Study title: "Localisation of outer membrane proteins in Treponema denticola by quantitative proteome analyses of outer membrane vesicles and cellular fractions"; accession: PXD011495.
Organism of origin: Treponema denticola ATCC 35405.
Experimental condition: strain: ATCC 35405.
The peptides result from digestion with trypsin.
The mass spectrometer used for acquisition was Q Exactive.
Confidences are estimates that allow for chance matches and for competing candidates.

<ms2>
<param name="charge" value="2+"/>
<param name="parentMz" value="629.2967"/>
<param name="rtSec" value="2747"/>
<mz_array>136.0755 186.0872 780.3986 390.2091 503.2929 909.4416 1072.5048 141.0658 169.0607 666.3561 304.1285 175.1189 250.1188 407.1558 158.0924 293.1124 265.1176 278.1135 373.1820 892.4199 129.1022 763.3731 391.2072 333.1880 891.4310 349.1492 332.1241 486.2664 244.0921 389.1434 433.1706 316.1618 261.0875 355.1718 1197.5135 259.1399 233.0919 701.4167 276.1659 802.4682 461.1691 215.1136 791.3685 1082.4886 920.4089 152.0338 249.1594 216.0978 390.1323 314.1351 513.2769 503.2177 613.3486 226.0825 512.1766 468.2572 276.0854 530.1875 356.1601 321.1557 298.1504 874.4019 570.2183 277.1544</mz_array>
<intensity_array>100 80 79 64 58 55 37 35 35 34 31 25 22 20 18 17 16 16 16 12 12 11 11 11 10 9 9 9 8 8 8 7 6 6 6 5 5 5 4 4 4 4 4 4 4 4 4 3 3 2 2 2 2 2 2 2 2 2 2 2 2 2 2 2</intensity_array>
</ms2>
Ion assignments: 136.0755 imm. Y; 158.0924 a2; 169.0607 b2-NH3; 175.1189 y1; 186.0872 b2; 216.0978 int(GGT); 226.0825 int(EN-H2O); 244.0921 int(EN); 249.1594 int(YL-CO); 250.1188 int(NY-CO); 259.1399 y2-NH3; 265.1176 int(YE-CO); 276.1659 y2; 277.1544 int(YL); 278.1135 int(NY); 293.1124 int(YE); 316.1618 y3-NH3; 321.1557 a3; 332.1241 b3-NH3; 333.1880 y3; 349.1492 b3; 373.1820 y4-NH3; 389.1434 int(NYE-H2O); 390.2091 y4; 407.1558 int(NYE); 461.1691 b4-NH3; 486.2664 y5-NH3; 503.2929 y5; 570.2183 int(YENY); 666.3561 y6; 763.3731 y7-NH3; 780.3986 y7; 891.4310 y8-H2O; 892.4199 y8-NH3; 909.4416 y8; 1072.5048 y9
What it could be:
#1 ANYENYLGGTR [firm]
Modifications: none | Monoisotopic mass: 1256.5786 Da | Bond coverage: 9 of 10 | Source protein: Galactose/glucose-binding lipoprotein (mglB, Q73KK1) | Residues: 303-313 | Protein's organism: Treponema denticola | Observed mass: 1256.579 Da